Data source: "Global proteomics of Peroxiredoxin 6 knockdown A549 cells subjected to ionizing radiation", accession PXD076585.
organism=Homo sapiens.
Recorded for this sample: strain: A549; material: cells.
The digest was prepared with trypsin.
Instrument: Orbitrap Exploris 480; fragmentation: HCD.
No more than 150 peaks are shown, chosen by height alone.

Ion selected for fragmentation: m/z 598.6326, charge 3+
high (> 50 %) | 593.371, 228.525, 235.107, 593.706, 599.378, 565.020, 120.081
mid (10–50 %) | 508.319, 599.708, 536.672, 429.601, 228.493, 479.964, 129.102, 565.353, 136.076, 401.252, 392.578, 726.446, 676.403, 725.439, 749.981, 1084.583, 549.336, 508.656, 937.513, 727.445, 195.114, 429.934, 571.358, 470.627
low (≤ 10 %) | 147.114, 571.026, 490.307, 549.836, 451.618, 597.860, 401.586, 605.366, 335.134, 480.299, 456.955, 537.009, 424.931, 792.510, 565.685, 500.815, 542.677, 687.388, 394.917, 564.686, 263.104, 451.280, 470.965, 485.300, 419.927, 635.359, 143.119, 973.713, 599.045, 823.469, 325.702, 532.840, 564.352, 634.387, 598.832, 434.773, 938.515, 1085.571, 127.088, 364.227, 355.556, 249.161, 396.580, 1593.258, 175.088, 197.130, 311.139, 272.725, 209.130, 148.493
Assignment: DFGNYLFNFASAATKK (prob. 90%)
Modified residues: none | Elemental formula: C84H120N20O24 | Calculated monoisotopic mass: 1792.8784 Da | Precursor mass error: -1.4 ppm | Matched intensity: 20% | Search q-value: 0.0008 | Species: Homo sapiens | Neutral mass: 1792.876 Da | Order not shown by the fragments: D1-F2, G3-L6, S11-K15
Explained peaks:
y(1) +K	147.114
y(6)	605.366
y(7) +A	676.403
y(8) +F	823.469
y(9) +N	937.513
y(10) +F	1084.583
b(2) +DF	263.104
y(1)-H2O	129.102
a(2)	235.107
internal GNY	335.134
imm. F	120.081
imm. Y	136.076
y(9) 13C	938.515